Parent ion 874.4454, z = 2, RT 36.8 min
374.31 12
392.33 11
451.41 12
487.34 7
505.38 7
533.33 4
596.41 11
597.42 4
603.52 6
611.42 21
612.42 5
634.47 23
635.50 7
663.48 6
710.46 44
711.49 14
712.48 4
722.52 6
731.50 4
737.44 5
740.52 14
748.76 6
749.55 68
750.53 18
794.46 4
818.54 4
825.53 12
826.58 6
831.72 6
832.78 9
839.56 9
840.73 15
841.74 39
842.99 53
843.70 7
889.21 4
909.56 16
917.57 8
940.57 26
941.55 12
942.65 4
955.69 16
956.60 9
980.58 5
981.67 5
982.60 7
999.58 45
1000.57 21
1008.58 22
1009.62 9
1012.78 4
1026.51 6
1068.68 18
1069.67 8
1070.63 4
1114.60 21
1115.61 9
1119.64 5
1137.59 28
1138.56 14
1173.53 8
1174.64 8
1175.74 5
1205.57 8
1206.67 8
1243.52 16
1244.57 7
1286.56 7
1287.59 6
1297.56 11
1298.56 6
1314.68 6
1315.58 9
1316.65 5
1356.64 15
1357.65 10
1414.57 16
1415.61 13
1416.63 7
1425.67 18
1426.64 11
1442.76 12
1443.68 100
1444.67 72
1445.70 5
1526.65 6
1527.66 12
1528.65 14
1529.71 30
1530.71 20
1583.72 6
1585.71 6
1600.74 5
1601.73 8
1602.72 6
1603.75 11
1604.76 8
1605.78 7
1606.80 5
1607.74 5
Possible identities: {"(itraq8)-SLEDC(cam)VEC(cam)K(itraq8)": "near certain, 99%"}
Molecular formula: C58[13C]14H122N18[15N]2O25S2 | Precursor mass error: +1.2 ppm | Share of listed intensity explained: 35% | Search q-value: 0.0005 | Neutral mass: 1746.876 Da | Residues whose order the peaks leave open: none
Matched peaks:
451.41 → y1
611.42 → y2
740.52 → y3
839.56 → y4
999.58 → y5
1114.60 → y6
1243.52 → y7
1356.64 → y8
392.33 → b1
505.38 → b2
634.47 → b3
749.55 → b4
909.56 → b5
1008.58 → b6
1137.59 → b7
1297.56 → b8
722.52 → y3-18
982.60 → y5-17
487.34 → b2-18
731.50 → b4-18
1119.64 → b7-18
980.58 → a6
612.42 → y2 iso1
635.50 → b3 iso1
750.53 → b4 iso1
1000.57 → y5 iso1
1009.62 → b6 iso1
1115.61 → y6 iso1
1138.56 → b7 iso1
1244.57 → y7 iso1
1298.56 → b8 iso1
1357.65 → y8 iso1

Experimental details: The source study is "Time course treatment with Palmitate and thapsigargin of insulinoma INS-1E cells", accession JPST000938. The biological source of the sample is Rattus rattus. Experimental condition: material: INS-1E insulinoma cells; strain: INS-1E. The protein sample was treated with trypsin for digestion. Recorded with CID fragmentation (instrument: LTQ Orbitrap Velos). Fragment masses are of low resolution, good to about 0.5 m/z.